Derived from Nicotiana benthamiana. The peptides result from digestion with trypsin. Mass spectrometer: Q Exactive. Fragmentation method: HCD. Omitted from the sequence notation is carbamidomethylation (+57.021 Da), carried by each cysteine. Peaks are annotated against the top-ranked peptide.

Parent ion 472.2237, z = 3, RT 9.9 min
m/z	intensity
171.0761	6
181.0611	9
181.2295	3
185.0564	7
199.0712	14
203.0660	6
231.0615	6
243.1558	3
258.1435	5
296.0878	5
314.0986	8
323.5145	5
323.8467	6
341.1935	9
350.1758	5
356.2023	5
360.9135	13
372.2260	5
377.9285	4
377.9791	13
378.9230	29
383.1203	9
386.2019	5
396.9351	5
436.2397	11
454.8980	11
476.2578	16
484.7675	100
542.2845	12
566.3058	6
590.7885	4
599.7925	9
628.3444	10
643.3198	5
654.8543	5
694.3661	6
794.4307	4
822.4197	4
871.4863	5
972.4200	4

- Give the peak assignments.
  * 185.0564 = int SD-H2O
* 199.0712 = b2-H2O
* 203.0660 = int SD
* 231.0615 = int DD
* 258.1435 = y2-NH3
* 314.0986 = b3-H2O
* 341.1935 = int PSR
* 386.2019 = y3-NH3
* 436.2397 = y7(2+)
* 476.2578 = y8-NH3(2+)
* 484.7675 = y8(2+)
* 542.2845 = y9(2+)
* 566.3058 = int PSRPQ
* 590.7885 = y10-H2O(2+)
* 599.7925 = y10(2+)
* 628.3444 = y5
* 643.3198 = y11(2+)
* 694.3661 = int PSRPQQ
* 871.4863 = y7

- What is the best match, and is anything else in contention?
  ESDDPSRPQQQK
Match confidence: confident, 99%
Could also be: none